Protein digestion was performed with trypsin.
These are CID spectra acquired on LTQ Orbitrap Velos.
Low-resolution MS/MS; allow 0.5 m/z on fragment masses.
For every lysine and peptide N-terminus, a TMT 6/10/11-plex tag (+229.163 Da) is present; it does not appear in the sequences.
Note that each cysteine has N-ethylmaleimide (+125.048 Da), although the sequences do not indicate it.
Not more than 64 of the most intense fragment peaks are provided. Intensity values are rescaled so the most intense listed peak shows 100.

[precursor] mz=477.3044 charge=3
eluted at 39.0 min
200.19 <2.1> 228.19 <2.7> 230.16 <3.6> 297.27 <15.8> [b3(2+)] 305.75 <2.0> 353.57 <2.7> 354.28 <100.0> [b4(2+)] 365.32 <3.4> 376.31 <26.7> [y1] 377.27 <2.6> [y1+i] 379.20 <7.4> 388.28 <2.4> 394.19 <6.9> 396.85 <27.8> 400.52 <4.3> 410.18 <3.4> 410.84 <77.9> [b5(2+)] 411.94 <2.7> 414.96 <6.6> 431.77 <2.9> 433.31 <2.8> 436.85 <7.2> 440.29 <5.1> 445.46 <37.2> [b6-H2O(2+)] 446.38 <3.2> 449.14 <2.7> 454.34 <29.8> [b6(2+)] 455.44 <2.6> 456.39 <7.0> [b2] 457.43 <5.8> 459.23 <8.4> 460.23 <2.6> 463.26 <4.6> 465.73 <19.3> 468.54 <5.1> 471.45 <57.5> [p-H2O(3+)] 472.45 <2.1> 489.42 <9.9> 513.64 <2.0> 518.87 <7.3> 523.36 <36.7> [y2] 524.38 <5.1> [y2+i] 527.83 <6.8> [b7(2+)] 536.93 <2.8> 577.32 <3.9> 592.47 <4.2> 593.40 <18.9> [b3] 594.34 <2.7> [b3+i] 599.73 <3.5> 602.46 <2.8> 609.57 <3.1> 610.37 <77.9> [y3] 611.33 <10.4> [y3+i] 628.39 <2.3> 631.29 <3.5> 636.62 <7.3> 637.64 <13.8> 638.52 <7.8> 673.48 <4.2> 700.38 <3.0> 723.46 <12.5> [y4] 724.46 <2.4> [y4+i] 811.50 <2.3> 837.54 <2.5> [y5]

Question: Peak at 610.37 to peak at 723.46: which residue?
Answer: It works out to 113.09, which fits leucine or isoleucine (L/I) (residue mass 113.08).

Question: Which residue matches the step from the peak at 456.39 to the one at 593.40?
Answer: A residue mass of 137.06, that of histidine (H), matches the observed gap of 137.01.

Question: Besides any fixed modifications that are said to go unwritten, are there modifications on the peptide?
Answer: No reportable modification.

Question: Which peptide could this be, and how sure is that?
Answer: LIHNLSFK
Confidence in the match: 99%

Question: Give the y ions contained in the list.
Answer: y1, y2, y3, y4 and y5.

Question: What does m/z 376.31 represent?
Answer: For m/z 376.31, the assignment is y1: the last residue (K), charge 1+.

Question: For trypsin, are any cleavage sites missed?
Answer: None were missed.